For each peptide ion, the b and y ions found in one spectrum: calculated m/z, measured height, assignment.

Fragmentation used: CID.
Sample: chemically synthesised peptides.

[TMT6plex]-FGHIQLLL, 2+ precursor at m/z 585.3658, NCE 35
342.705 (1%) b4(2+) | 406.734 (37%) b5(2+)
463.276 (100%) b6(2+) | 486.329 (1%) y4
519.819 (72%) b7(2+) | 571.319 (4%) b3
684.403 (7%) b4 | 812.462 (4%) b5
925.546 (1%) b6

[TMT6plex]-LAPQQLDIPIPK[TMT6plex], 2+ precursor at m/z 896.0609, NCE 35
343.254 (11%) b1 | 376.276 (7%) y1
414.291 (25%) b2 | 473.328 (100%) y2
586.413 (2%) y3 | 639.403 (5%) b4
640.892 (1%) y9(2+) | 683.465 (49%) y4
689.419 (2%) y10(2+) | 724.937 (3%) y11(2+)
767.461 (9%) b5 | 796.549 (37%) y5
880.545 (12%) b6 | 911.576 (6%) y6
995.572 (58%) b7 | 1024.660 (5%) y7
1108.656 (46%) b8 | 1152.719 (2%) y8
1205.709 (4%) b9 | 1318.793 (43%) b10
1377.830 (24%) y10 | 1448.867 (5%) y11

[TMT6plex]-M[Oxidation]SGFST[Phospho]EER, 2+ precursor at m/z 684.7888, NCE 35
304.162 (100%) y2 | 377.206 (17%) b1
424.663 (2%) y6(2+) | 433.204 (78%) y3
464.238 (9%) b2 | 496.690 (2%) y8(2+)
521.259 (7%) b3 | 614.218 (23%) y4
668.328 (25%) b4 | 701.250 (2%) y5
755.360 (7%) b5 | 848.319 (4%) y6
905.340 (12%) y7 | 992.372 (14%) y8
1065.416 (20%) b7 | 1194.459 (26%) b8

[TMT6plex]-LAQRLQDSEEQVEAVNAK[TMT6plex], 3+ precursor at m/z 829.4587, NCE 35
330.716 (6%) y4(2+) | 343.254 (9%) b1
349.729 (4%) b4(2+) | 376.276 (58%) y1
406.271 (2%) b5(2+) | 414.291 (11%) b2
430.756 (7%) y6(2+) | 447.313 (14%) y2
470.301 (4%) b6(2+) | 480.290 (2%) y7(2+)
527.814 (68%) b7(2+) | 542.350 (10%) b3
544.319 (5%) y8(2+) | 561.356 (62%) y3
571.330 (5%) b8(2+) | 608.840 (6%) y9(2+)
635.851 (16%) b9(2+) | 660.424 (40%) y4
673.362 (13%) y10(2+) | 698.451 (14%) b4
700.373 (54%) b10(2+) | 716.878 (25%) y11(2+)
731.461 (42%) y5 | 764.402 (100%) b11(2+)
774.391 (14%) y12(2+) | 811.535 (67%) b5
813.936 (68%) b12(2+) | 838.420 (2%) y13(2+)
860.504 (35%) y6 | 878.457 (97%) b13(2+)
894.962 (7%) y14(2+) | 913.976 (92%) b14(2+)
939.594 (7%) b6 | 959.572 (16%) y7
963.510 (67%) b15(2+) | 973.013 (12%) y15(2+)
1020.532 (33%) b16(2+) | 1037.042 (5%) y16(2+)
1054.621 (13%) b7 | 1056.050 (29%) b17(2+)
1072.561 (15%) y17(2+) | 1087.631 (10%) y8
1141.653 (6%) b8 | 1216.673 (4%) y9
1270.695 (1%) b9 | 1399.738 (1%) b10
1432.748 (16%) y11 | 1527.797 (4%) b11
1626.865 (1%) b12 | 1755.907 (2%) b13

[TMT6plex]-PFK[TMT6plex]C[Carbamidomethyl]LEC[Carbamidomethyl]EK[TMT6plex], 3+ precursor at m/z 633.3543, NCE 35
376.276 (34%) y1 | 416.278 (19%) b3(2+)
474.291 (6%) b2 | 496.294 (31%) b4(2+)
505.318 (16%) y2 | 534.257 (12%) y6(2+)
552.836 (31%) b5(2+) | 617.357 (100%) b6(2+)
665.349 (44%) y3 | 697.372 (22%) b7(2+)
712.886 (22%) y7(2+) | 761.894 (31%) b8(2+)
786.420 (16%) y8(2+) | 794.392 (28%) y4
907.476 (6%) y5 | 1067.506 (6%) y6

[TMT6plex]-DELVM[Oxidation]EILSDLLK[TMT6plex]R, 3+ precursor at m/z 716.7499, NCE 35
379.776 (100%) y4(2+) | 593.890 (25%) y8(2+)
987.565 (25%) b13(2+)

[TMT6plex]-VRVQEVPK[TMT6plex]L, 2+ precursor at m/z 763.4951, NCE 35
329.239 (6%) b1 | 421.258 (2%) b5(2+)
471.795 (1%) y6(2+) | 485.340 (13%) b2
489.360 (5%) y2 | 519.319 (3%) b7(2+)
584.408 (3%) b3 | 586.413 (100%) y3
599.379 (6%) y8(2+) | 685.481 (84%) y4
697.948 (67%) b8(2+) | 712.467 (10%) b4
814.524 (11%) y5 | 841.509 (76%) b5
940.578 (55%) b6 | 942.582 (9%) y6
1037.630 (2%) b7 | 1041.651 (23%) y7
1197.752 (2%) y8

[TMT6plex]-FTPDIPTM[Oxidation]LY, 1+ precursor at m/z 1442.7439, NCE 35
478.286 (9%) b2 | 640.301 (11%) y5
690.366 (100%) b4 | 753.385 (4%) y6
803.450 (86%) b5 | 900.503 (2%) b6
965.465 (15%) y8 | 1001.551 (7%) b7
1066.513 (10%) y9 | 1148.586 (10%) b8
1261.670 (24%) b9

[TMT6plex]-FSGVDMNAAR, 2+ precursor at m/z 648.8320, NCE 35
246.156 (2%) y2 | 317.193 (2%) y3
377.239 (12%) b1 | 431.236 (2%) y4
464.271 (7%) b2 | 521.292 (5%) b3
562.277 (100%) y5 | 620.361 (13%) b4
677.304 (5%) y6 | 735.387 (96%) b5
776.372 (2%) y7 | 833.393 (8%) y8
866.428 (7%) b6 | 920.425 (22%) y9
980.471 (7%) b7 | 1051.508 (8%) b8
1122.545 (12%) b9

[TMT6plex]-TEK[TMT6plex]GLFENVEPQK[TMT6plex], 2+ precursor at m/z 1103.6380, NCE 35
376.276 (14%) y1 | 460.260 (3%) b2
504.334 (3%) y2 | 601.387 (78%) y3
632.371 (2%) b7(2+) | 689.393 (4%) b8(2+)
730.430 (16%) y4 | 738.927 (3%) b9(2+)
803.448 (8%) b10(2+) | 817.518 (9%) b3
829.498 (6%) y5 | 851.974 (1%) b11(2+)
874.011 (12%) y11(2+) | 874.540 (9%) b4
916.004 (3%) b12(2+) | 938.533 (3%) y12(2+)
943.541 (20%) y6 | 987.624 (11%) b5
1072.584 (13%) y7 | 1134.692 (9%) b6
1219.652 (8%) y8 | 1263.735 (21%) b7
1332.736 (3%) y9 | 1377.778 (12%) b8
1389.758 (11%) y10 | 1476.846 (19%) b9
1605.889 (100%) b10 | 1747.015 (4%) y11
1831.000 (10%) b12 | 1876.058 (2%) y12

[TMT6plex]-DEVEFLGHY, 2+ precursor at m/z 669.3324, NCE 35
319.140 (16%) y2 | 345.197 (4%) b1
376.162 (14%) y3 | 474.240 (5%) b2
489.246 (7%) y4 | 573.308 (6%) b3
578.795 (88%) b8(2+) | 636.314 (11%) y5
702.351 (24%) b4 | 765.357 (2%) y6
849.419 (33%) b5 | 864.425 (3%) y7
962.503 (53%) b6 | 993.468 (2%) y8
1019.525 (100%) b7

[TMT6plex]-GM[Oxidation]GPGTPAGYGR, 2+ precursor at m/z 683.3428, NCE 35
232.140 (6%) y2 | 287.192 (16%) b1
361.185 (6%) y7(2+) | 389.696 (3%) y8(2+)
395.204 (3%) y3 | 434.227 (19%) b2
452.225 (14%) y4 | 491.249 (20%) b3
523.262 (7%) y5 | 620.315 (100%) y6
645.323 (8%) b5 | 721.363 (10%) y7
746.370 (68%) b6 | 778.384 (4%) y8
875.437 (46%) y9 | 914.460 (21%) b8
932.458 (52%) y10 | 971.482 (16%) b9
1079.494 (6%) y11 | 1134.545 (12%) b10
1191.567 (11%) b11

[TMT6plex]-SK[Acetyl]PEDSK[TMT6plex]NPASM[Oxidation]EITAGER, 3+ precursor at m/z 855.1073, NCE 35
317.202 (2%) b1 | 361.183 (2%) y3
432.220 (3%) y4 | 487.308 (19%) b2
533.268 (3%) y5 | 584.361 (1%) b3
636.864 (8%) b7(2+) | 646.352 (13%) y6
693.885 (27%) b8(2+) | 713.403 (7%) b4
742.411 (5%) b9(2+) | 775.394 (5%) y7
777.930 (11%) b10(2+) | 821.446 (5%) b11(2+)
824.930 (3%) y13(2+) | 828.430 (100%) b5
868.446 (50%) y14(2+) | 894.964 (5%) b12(2+)
915.462 (3%) b6 | 922.430 (1%) y8
925.959 (6%) y15(2+) | 959.485 (12%) b13(2+)
1009.462 (5%) y9 | 1016.027 (9%) b14(2+)
1039.007 (21%) y17(2+) | 1066.551 (4%) b15(2+)
1080.499 (2%) y10 | 1102.069 (3%) b16(2+)
1124.060 (4%) y18(2+) | 1130.580 (3%) b17(2+)
1177.552 (9%) y11 | 1195.102 (9%) b18(2+)
1272.720 (1%) b7 | 1291.595 (2%) y12
1386.763 (2%) b8 | 1554.853 (1%) b10